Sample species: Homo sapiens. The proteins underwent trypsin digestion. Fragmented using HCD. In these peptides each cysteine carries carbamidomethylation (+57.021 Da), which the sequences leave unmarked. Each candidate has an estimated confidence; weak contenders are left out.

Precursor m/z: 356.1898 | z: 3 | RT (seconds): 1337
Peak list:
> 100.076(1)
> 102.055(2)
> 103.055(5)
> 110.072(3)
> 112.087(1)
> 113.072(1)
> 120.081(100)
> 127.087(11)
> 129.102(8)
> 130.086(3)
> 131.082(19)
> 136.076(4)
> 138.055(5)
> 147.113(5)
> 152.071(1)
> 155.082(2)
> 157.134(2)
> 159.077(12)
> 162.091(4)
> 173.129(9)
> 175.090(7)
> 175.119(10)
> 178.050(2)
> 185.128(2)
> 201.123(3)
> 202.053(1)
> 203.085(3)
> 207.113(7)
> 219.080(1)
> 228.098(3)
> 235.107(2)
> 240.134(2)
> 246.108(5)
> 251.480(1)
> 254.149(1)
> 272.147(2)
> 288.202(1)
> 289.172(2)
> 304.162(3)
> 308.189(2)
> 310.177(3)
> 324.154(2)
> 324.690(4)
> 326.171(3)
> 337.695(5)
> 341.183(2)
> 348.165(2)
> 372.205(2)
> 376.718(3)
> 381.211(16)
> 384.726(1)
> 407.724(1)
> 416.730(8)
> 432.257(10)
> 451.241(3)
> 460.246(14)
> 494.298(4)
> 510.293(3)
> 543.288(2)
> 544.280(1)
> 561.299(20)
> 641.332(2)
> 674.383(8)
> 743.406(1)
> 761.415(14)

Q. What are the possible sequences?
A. FSASIEKER
ID confidence: 99%
Alternative assignments: -

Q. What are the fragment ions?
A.
mz,ion
102.055,imm(E)
112.087,imm(R-NH3)
120.081,imm(F)
131.082,int SA-CO
159.077,int SA
173.129,int SI-CO
175.119,y(1)
201.123,int SI
207.113,a(2)
228.098,int SAS-H2O
235.107,b(2)
246.108,int SAS
272.147,y(4)-H2O++
304.162,y(2)
337.695,y(5)++
372.205,y(6)-H2O++
381.211,y(6)++
407.724,y(7)-H2O++
416.730,y(7)++
432.257,y(3)
451.241,y(8)-H2O++
460.246,y(8)++
543.288,y(4)-H2O
561.299,y(4)
674.383,y(5)
743.406,y(6)-H2O
761.415,y(6)

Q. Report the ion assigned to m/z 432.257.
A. m/z 432.257, ion y(3), the last 3 residues (KER), charge 1+.

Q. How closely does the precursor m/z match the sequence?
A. Referenced to the computed m/z of 356.1891, the error is +2.0 ppm.